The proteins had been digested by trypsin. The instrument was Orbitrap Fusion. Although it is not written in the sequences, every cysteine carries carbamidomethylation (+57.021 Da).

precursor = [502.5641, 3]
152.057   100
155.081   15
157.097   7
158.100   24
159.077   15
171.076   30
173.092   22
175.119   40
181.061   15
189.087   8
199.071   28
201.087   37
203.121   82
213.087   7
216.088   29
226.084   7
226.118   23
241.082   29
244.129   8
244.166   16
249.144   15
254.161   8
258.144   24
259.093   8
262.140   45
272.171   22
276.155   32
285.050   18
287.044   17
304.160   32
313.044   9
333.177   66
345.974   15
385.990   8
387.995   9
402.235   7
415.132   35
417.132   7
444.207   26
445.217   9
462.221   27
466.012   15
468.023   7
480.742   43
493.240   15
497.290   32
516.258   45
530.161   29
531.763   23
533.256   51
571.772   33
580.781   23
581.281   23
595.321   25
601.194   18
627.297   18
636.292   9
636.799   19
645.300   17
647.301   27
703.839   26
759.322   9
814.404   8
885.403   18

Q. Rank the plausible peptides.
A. ESEEAAQREAEEK [high]

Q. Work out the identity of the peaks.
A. a2 = 189.087 | b2-H2O = 199.071 | y2-H2O = 258.144 | y2 = 276.155 | y7^2 = 445.217 | y8^2 = 480.742 | y9^2 = 516.258 | y10-H2O^2 = 571.772 | y10^2 = 580.781 | y10^2+i = 581.281 | y11-H2O^2 = 636.292 | y11^2 = 645.300

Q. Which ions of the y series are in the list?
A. y2, y7, y8, y9, y10 and y11.